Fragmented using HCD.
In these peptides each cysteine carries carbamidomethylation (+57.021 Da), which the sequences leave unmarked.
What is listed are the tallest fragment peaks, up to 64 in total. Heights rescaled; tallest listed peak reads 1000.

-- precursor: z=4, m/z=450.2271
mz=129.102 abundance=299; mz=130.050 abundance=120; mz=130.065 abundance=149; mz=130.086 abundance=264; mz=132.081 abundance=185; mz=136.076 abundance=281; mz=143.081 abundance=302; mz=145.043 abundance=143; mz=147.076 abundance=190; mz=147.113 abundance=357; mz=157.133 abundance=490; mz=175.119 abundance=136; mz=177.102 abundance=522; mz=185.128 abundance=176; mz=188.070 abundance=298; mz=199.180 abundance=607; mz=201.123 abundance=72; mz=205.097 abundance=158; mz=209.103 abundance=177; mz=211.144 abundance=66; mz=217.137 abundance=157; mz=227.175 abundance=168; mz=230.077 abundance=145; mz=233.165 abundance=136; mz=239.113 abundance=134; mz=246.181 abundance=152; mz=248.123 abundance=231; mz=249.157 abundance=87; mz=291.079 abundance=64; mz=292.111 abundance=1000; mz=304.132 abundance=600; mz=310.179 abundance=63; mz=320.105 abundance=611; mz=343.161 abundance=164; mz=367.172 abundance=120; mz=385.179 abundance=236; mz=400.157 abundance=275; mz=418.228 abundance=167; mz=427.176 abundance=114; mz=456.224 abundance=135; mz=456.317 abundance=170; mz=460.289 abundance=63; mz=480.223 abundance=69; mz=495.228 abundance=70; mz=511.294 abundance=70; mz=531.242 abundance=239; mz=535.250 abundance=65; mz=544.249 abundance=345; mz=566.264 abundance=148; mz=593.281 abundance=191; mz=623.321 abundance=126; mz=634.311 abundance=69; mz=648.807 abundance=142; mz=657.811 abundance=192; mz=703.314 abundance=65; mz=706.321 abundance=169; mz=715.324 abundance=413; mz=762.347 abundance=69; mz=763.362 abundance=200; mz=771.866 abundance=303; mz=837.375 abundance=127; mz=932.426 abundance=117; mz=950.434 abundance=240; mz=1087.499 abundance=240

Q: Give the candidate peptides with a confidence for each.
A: AALLDNLHDELHAHTQ
Confidence: very strong

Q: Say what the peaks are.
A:
- 130.050: y1-NH3
- 143.081: b2
- 147.076: y1
- 248.123: y2
- 343.161: int(LDN)
- 367.172: y3-H2O
- 385.179: y3
- 456.224: y4
- 480.223: int(DNLH)
- 535.250: y9-H2O(2+)
- 544.249: y9(2+)
- 593.281: y5
- 648.807: y11-H2O(2+)
- 657.811: y11(2+)
- 706.321: y12-H2O(2+)
- 715.324: y12(2+)
- 763.362: y13-NH3(2+)
- 771.866: y13(2+)
- 932.426: y8-H2O
- 950.434: y8
- 1087.499: y9